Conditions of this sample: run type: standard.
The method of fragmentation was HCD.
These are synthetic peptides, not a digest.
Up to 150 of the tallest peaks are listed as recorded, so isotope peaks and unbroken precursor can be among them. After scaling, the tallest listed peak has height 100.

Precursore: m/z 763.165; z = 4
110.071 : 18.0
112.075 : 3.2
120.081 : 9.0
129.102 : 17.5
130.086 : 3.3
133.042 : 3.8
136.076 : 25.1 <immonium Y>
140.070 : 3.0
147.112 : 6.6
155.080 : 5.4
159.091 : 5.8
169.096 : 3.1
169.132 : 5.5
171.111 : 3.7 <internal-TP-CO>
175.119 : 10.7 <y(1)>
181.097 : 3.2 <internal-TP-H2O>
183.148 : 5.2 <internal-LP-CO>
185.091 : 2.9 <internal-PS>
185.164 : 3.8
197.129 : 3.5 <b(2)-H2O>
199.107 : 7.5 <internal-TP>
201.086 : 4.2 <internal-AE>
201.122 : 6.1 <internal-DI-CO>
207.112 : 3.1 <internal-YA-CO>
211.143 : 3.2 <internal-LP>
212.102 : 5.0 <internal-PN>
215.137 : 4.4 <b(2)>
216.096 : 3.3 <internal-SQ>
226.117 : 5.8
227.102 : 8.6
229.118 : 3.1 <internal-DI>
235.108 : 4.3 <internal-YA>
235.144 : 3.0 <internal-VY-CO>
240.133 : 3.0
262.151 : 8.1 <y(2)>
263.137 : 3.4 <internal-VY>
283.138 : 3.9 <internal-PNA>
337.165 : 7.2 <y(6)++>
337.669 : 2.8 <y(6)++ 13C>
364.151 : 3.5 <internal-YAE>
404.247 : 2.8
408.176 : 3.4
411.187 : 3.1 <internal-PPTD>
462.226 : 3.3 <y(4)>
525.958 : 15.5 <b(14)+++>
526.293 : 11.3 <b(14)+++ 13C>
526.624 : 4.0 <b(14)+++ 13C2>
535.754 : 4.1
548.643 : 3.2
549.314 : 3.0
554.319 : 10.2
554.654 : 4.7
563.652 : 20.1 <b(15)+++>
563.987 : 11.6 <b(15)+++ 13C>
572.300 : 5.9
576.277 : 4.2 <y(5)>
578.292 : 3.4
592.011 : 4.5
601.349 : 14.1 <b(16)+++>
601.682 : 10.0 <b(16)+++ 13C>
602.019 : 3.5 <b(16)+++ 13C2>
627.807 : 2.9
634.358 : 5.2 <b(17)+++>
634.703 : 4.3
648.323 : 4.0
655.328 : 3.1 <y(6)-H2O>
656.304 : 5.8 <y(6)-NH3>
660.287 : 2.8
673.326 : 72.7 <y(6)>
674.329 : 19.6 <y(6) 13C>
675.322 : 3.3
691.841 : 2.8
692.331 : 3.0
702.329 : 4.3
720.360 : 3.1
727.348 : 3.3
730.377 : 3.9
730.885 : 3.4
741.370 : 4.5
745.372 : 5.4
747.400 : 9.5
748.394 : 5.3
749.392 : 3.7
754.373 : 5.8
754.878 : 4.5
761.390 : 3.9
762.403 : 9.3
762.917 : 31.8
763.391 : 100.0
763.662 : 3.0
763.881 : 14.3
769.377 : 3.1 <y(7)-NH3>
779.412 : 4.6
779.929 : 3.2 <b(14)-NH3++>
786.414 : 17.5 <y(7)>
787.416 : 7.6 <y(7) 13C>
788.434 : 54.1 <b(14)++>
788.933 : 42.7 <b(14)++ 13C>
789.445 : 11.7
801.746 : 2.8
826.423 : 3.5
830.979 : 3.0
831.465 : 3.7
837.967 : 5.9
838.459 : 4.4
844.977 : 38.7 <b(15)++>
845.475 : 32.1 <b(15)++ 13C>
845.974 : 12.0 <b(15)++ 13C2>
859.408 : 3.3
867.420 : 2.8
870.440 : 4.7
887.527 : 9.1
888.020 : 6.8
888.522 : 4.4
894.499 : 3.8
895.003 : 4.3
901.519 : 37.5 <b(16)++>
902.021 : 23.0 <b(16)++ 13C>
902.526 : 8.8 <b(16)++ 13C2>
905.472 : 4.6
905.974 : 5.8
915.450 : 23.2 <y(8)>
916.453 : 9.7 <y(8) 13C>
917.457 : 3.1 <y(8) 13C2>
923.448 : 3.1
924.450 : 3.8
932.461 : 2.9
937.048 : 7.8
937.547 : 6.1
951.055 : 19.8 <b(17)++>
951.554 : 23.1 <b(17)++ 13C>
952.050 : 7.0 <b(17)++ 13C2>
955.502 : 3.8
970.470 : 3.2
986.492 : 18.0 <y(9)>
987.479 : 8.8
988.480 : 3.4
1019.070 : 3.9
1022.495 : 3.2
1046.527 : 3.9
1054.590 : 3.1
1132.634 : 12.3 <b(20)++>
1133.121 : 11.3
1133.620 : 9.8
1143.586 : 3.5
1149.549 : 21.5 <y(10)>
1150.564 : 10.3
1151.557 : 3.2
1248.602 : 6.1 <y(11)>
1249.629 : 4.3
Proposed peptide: ITRPSQRPKTPPTDIIVYAELPNAESR (confidence 0.99)
Theoretical neutral mass: 3048.6356 Da; Matched intensity: 57%; Backbone bonds with an ion: 13 of 26; Order not shown by the fragments: I1-T2, R3-D14, A24-E25